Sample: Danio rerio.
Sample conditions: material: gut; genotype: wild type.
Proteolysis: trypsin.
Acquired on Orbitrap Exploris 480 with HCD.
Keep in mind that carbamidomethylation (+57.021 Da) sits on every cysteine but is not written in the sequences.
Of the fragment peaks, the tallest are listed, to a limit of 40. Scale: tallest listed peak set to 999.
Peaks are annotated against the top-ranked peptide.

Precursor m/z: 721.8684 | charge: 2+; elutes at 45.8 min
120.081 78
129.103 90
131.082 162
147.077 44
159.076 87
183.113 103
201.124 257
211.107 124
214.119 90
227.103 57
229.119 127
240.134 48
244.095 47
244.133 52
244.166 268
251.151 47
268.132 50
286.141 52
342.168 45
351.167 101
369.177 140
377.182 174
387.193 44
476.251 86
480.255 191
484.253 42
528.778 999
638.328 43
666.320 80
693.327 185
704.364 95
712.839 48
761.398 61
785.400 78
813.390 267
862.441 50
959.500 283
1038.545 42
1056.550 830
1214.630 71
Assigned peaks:
y2 +PK: 244.166
y6: 704.364
y7 +G: 761.398
y8 +T: 862.441
y9 +P: 959.500
y9^2+: 480.255
y10 +P: 1056.550
y10^2+: 528.778
y12 +GT: 1214.630
b2 +EV: 229.119
b3 +G: 286.141
b4 +T: 387.193
y1-H2O: 129.103
y10-H2O: 1038.545
b2-H2O: 211.107
b3-H2O: 268.132
b4-H2O: 369.177
a2: 201.124
int(GT-CO): 131.082
int(GT): 159.076
imm(F): 120.081
Top candidate: EVGTPPTGNQAFPK
Conf.: confident, 99%
Mods: none; Precursor mass error: +1.5 ppm; Share of listed intensity explained: 71%; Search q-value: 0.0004; Protein match: Clathrin heavy chain (cltcb, A0A8M2B3R2); Protein positions: 232-245; Protein's organism: Danio rerio; Specificity: one end was not made by the enzyme; Stretches of unproven order: E1-V2, N9-F12, P13-K14